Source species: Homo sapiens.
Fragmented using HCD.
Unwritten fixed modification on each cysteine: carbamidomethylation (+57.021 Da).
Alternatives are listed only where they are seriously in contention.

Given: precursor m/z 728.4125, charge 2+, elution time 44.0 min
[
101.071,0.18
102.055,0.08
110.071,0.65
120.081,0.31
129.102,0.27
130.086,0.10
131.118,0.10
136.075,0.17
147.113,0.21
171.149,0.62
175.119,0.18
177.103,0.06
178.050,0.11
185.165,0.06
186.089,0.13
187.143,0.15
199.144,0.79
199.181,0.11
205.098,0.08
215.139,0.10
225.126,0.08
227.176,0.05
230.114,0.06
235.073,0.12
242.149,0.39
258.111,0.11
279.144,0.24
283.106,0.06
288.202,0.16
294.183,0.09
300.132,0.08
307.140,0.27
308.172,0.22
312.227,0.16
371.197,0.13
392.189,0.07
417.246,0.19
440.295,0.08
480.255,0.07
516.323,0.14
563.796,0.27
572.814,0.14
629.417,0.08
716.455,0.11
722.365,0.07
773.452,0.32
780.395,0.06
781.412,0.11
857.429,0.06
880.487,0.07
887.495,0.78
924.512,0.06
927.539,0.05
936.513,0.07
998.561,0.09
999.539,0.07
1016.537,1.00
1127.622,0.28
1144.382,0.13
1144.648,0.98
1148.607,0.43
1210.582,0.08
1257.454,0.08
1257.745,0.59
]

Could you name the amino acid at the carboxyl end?
Arginine (R)

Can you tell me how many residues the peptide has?
It contains 13 residues.

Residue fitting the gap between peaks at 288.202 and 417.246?
The spacing comes out at 129.044. That corresponds to glutamate (E), residue mass 129.043.

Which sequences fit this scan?
VVIQENGSLVEIR [99%]

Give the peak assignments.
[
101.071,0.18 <immonium Q>
102.055,0.08 <immonium E>
110.071,0.65 <?>
120.081,0.31 <?>
129.102,0.27 <?>
130.086,0.10 <?>
131.118,0.10 <?>
136.075,0.17 <?>
147.113,0.21 <?>
171.149,0.62 <a2>
175.119,0.18 <y1>
177.103,0.06 <?>
178.050,0.11 <?>
185.165,0.06 <?>
186.089,0.13 <?>
187.143,0.15 <?>
199.144,0.79 <b2>
199.181,0.11 <?>
205.098,0.08 <?>
215.139,0.10 <?>
225.126,0.08 <?>
227.176,0.05 <?>
230.114,0.06 <?>
235.073,0.12 <?>
242.149,0.39 <?>
258.111,0.11 <?>
279.144,0.24 <?>
283.106,0.06 <?>
288.202,0.16 <y2>
294.183,0.09 <?>
300.132,0.08 <?>
307.140,0.27 <?>
308.172,0.22 <?>
312.227,0.16 <b3>
371.197,0.13 <?>
392.189,0.07 <?>
417.246,0.19 <y3>
440.295,0.08 <?>
480.255,0.07 <?>
516.323,0.14 <?>
563.796,0.27 <y10-H2O^2>
572.814,0.14 <?>
629.417,0.08 <?>
716.455,0.11 <?>
722.365,0.07 <?>
773.452,0.32 <y7>
780.395,0.06 <?>
781.412,0.11 <?>
857.429,0.06 <?>
880.487,0.07 <?>
887.495,0.78 <y8>
924.512,0.06 <?>
927.539,0.05 <?>
936.513,0.07 <?>
998.561,0.09 <?>
999.539,0.07 <?>
1016.537,1.00 <y9>
1127.622,0.28 <?>
1144.382,0.13 <?>
1144.648,0.98 <?>
1148.607,0.43 <?>
1210.582,0.08 <?>
1257.454,0.08 <?>
1257.745,0.59 <?>
]